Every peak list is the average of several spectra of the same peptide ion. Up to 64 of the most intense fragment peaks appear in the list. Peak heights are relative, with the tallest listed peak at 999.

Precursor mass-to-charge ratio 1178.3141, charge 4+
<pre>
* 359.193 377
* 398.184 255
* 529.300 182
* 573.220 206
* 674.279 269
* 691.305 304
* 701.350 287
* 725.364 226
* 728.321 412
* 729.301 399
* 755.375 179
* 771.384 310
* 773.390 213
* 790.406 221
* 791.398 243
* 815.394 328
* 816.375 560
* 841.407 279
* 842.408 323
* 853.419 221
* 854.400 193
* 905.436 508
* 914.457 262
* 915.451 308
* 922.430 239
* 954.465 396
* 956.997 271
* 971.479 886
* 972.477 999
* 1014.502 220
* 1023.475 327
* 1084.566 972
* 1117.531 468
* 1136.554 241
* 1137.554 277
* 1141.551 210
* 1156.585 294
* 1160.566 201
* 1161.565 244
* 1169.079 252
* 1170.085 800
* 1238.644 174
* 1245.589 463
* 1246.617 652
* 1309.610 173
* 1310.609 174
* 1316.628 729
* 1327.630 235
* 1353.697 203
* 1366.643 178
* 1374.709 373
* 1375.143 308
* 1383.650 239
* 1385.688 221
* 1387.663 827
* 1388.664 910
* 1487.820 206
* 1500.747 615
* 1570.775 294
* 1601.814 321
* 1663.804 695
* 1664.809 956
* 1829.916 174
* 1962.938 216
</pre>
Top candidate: LTNFSNLDPDMLNKPFDPNN(+0.98)DYSIPYIWGATAIGVNGDAVDPK
Confidence: 35%
Other candidates: LTNFSNLDPDMLNKPFDPN(+0.98)NDYSIPYIWGATAIGVNGDAVDPK (30%); LTNFSNLDPDMLNKPFDPNNDYSIPYIWGATAIGVN(+0.98)GDAVDPK (15%); LTNFSNLDPDMLN(+0.98)KPFDPNNDYSIPYIWGATAIGVNGDAVDPK (5%)
Protein match: Spermidine/putrescine-binding periplasmic protein (potD, P0AFK9) | Residues: 104-146
Assignments, assuming the first:
972.477 y10+ isotope
1084.566 y11+
971.479 y10+
1663.804 b28++
905.436 b8+
1117.531 b10+
954.465 y10-NH3+
359.193 y3+
815.394 y8+
1375.143 b24-H2O++
915.451 b16-H2O++
1570.775 y16+
701.350 y7+
914.457 y9+
790.406 b7+
1962.938 b17+
773.390 b7-NH3+
529.300 y5+
1829.916 b16-H2O+
1238.644 y13-H2O+

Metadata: Organism of origin: Escherichia coli. MS/MS fragmentation: HCD.